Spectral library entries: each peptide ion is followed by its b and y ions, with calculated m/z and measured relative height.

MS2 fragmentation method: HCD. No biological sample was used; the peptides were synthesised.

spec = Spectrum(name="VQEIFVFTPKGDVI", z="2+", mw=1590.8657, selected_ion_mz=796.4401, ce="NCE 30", moz=[132.102, 228.134, 231.170, 357.177, 470.261, 531.314, 617.329, 628.366, 716.398, 729.414, 876.483, 975.551, 1122.619, 1235.703, 1361.710, 1364.746], relInt=[5, 76, 4, 100, 20, 6, 10, 84, 5, 36, 46, 34, 52, 16, 2, 25], assignment=["y1+", "b2+", "y2+", "b3+", "b4+", "y5+", "b5+", "y6+", "b6+", "y7+", "y8+", "y9+", "y10+", "y11+", "b12+", "y12+"])

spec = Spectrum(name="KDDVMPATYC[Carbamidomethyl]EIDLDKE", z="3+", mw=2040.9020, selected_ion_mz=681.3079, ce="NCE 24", moz=[148.060, 244.129, 276.155, 343.663, 359.156, 366.692, 379.181, 391.182, 429.705, 431.214, 458.225, 504.266, 511.229, 589.265, 591.252, 592.761, 619.293, 643.284, 655.773, 686.318, 712.315, 727.329, 732.377, 757.355, 769.829, 792.850, 842.384, 858.403, 861.420, 883.884, 947.932, 1021.466, 1181.497, 1184.514, 1285.562, 1310.539], relInt=[33, 15, 27, 8, 3, 5, 5, 24, 14, 1, 17, 21, 32, 100, 11, 28, 60, 9, 9, 3, 4, 42, 39, 38, 4, 4, 1, 48, 43, 3, 3, 69, 5, 12, 5, 10], assignment=["y1+", "b2+", "y2+", "b6++", "b3+", "y6++", "b7++", "y3+", "b8++", "y7++", "b4+", "y4+", "y8++", "b5+", "b10++", "y9++", "y5+", "y10++", "b11++", "b6+", "b12++", "y12++", "y6+", "b7+", "b13++", "y13++", "y14++", "b8+", "y7+", "b15++", "b16++", "b9+", "b10+", "y9+", "y10+", "b11+"])

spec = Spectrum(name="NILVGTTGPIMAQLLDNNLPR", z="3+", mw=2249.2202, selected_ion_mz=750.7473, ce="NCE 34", moz=[175.119, 228.134, 272.172, 341.218, 385.256, 440.287, 499.299, 598.356, 613.342, 728.369, 756.425, 841.453, 954.537, 966.562, 1082.595, 1153.632, 1284.673, 1494.810, 1551.831], relInt=[34, 100, 77, 78, 12, 12, 11, 8, 48, 63, 5, 98, 55, 9, 35, 57, 34, 11, 7], assignment=["y1+", "b2+", "y2+", "b3+", "y3+", "b4+", "y4+", "b6+", "y5+", "y6+", "b8+", "y7+", "y8+", "b10+", "y9+", "y10+", "y11+", "y13+", "y14+"])